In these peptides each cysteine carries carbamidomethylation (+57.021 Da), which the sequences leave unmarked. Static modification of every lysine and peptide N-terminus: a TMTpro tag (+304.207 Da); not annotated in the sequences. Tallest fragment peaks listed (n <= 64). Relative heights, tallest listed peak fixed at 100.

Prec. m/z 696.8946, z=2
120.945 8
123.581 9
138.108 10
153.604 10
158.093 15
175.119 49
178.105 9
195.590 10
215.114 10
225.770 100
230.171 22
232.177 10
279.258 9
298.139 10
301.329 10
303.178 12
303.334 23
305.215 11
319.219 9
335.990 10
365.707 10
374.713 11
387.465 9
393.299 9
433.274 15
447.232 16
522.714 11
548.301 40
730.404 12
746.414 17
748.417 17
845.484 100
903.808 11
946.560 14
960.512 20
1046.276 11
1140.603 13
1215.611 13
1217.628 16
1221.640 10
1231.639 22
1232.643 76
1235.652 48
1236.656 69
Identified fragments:
ion	m/z
y1	175.119
y3	303.178
y5	447.232
y8	746.414
y9	845.484
y10	960.512
b1	433.274
b2	548.301
b4	748.417
b6	946.560
y1-NH3	158.093
y2-NH3	215.114
b4-H2O	730.404
tag ion	305.215
ID: QDVTVVGSAGR
Chance of being right: 99%
Formula: C52[13C]7H102N16[15N]2O20
Calculated mass: 1391.7693 Da
Explained intensity: 37%
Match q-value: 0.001
Protein: Gfo/Idh/MocA-like oxidoreductase domain containing 1 (Gfod1, A0ABK0L8X2)
Stretches of unproven order: G7-S8, A9-G10

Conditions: Sample organism: Rattus norvegicus. Experimental condition: material: whole brain. The proteins were cleaved with trypsin. MS instrument: Orbitrap Fusion | fragmentation: HCD.